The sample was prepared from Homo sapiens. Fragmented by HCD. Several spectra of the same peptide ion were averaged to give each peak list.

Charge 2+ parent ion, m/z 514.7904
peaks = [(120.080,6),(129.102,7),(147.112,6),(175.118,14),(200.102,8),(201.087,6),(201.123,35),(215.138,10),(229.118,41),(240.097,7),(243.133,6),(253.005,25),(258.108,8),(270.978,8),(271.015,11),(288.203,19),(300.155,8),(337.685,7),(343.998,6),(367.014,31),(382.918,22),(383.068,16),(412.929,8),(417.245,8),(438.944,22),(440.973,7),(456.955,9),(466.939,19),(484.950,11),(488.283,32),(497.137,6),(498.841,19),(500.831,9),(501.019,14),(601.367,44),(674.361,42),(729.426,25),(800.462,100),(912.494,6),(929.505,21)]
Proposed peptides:
  VEAQLAEIR	99%
Chemical formula: C44H77N13O15 | Explained intensity: 53% | Backbone bonds with an ion: 8 of 8
Fragment assignments:
y1	175.118
internal AQ	200.102
internal EA	201.087
a2	201.123
internal EI-CO	215.138
b2	229.118
internal EI	243.133
y2	288.203
b3	300.155
y3	417.245
y4	488.283
y5	601.367
y6	729.426
y7	800.462
y8	929.505